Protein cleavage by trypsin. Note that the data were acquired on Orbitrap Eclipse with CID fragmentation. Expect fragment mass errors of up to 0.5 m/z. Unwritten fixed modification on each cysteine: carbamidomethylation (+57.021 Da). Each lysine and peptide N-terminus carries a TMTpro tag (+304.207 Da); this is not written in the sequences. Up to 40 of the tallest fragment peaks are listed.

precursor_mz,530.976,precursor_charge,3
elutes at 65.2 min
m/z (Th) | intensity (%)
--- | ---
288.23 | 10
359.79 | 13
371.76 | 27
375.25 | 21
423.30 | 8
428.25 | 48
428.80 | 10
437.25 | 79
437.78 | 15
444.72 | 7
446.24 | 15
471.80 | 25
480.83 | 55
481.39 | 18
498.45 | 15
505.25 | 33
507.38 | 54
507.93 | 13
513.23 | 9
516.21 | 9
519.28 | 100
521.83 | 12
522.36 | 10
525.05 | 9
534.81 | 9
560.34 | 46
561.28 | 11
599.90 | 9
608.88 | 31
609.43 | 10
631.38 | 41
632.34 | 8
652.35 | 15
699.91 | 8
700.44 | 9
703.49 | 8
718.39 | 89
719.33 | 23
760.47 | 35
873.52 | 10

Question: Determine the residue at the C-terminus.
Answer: R = arginine.

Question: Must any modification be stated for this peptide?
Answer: No modifications to list.

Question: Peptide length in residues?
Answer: Its length is 13 residues.

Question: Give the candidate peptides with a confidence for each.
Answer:
1. SLPTGISANASLR | 99%

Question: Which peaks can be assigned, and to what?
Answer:
288.23,y2
359.79,y7^2+
375.25,y3
428.25,b6-H2O^2+ or y4-H2O
437.25,b6^2+
444.72,y9^2+
446.24,y4
471.80,b7-H2O^2+
480.83,b7^2+
505.25,b2
507.38,b8-H2O^2+
516.21,b8^2+
525.05,p-H2O^3+
534.81,y11-H2O^2+
560.34,y5
561.28,y5 isotope
608.88,b10^2+
631.38,y6
632.34,y6 isotope
652.35,b11^2+
699.91,b12-H2O^2+
703.49,b4
718.39,y7
719.33,y7 isotope
760.47,b5
873.52,b6